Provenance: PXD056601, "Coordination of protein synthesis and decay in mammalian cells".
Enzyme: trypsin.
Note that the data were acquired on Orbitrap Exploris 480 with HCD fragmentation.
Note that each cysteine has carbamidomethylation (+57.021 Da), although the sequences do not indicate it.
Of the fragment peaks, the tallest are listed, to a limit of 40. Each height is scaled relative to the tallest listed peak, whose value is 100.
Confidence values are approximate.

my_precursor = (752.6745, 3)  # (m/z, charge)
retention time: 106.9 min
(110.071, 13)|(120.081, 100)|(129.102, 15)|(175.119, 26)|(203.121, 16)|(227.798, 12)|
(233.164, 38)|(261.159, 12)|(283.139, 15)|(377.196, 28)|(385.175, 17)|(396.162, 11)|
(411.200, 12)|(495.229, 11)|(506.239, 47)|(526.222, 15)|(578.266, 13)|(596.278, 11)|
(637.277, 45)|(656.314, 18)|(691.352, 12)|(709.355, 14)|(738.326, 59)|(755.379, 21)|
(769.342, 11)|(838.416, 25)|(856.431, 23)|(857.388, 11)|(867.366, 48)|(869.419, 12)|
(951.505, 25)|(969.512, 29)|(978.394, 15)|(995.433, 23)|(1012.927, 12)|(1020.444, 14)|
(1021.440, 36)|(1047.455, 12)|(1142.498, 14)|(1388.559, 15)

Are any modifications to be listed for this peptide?
No, nothing to report.

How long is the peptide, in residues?
Residues: 19.

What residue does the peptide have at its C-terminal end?
Arginine, written R.

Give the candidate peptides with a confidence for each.
TIPGQQDKDMFQETMEAMR (0.99)

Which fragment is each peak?
120.081 -> immonium F, 175.119 -> y1+, 283.139 -> int. PGQ, 377.196 -> y3+, 411.200 -> int. PGQQ, 506.239 -> y4+, 526.222 -> int. PGQQD, 637.277 -> y5+, 738.326 -> y6+, 867.366 -> y7+, 978.394 -> y8-NH3+, 995.433 -> y8+, 1012.927 -> y17-NH3++, 1021.440 -> y17++, 1142.498 -> y9+, 1388.559 -> y11+

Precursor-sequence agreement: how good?
The deviation from the calculated m/z of 752.6746 is -0.2 ppm.

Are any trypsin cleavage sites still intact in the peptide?
Missed after K8; count 1.

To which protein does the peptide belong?
Myosin-9 (Myh9, Q8VDD5), residues 309 to 327.